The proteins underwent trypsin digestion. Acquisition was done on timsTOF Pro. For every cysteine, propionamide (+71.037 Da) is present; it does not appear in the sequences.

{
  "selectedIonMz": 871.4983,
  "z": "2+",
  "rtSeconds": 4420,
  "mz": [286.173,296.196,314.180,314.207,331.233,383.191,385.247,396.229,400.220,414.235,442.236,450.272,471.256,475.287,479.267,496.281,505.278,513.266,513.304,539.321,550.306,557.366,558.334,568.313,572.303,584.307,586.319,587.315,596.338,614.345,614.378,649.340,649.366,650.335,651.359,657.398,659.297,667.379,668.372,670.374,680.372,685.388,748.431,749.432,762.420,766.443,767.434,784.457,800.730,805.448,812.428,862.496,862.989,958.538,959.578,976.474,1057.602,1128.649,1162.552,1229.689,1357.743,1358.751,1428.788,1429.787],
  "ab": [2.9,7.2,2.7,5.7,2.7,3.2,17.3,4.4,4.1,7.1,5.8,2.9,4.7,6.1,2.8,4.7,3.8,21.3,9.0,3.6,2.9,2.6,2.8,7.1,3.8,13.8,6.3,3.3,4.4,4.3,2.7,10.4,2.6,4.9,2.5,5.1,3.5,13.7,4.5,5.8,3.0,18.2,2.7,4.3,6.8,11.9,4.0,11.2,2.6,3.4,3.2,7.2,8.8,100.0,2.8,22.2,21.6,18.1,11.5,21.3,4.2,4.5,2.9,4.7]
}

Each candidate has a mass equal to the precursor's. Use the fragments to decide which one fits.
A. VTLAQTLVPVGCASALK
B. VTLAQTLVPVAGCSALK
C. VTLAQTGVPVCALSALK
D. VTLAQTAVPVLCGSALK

Final answer: D, VTLAQTAVPVLCGSALK.

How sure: 0.99
Annotated peaks: 958.538: y9; 1057.602: y10; 1229.689: y12; 685.388: b7; 1128.649: y11; 385.247: b4; 667.379: b7-H2O; 766.443: b8-H2O; 784.457: b8; 649.340: y6; 513.304: b5; 862.989: precursor-NH3²⁺; 296.196: b3-H2O; 862.496: precursor-H2O²⁺; 414.235: int TLAQ; 762.420: y7; 475.287: y5; 670.374: y13-H2O²⁺; 314.207: b3; 471.256: y9-NH3²⁺; 496.281: b5-NH3; 1429.787: y14 isotope; 1358.751: y13 isotope; 668.372: b7-NH3; 596.338: b6-H2O; 614.345: b6; 1357.743: y13; 400.220: int QTAV; 767.434: b8-NH3; 1428.788: y14; 331.233: y3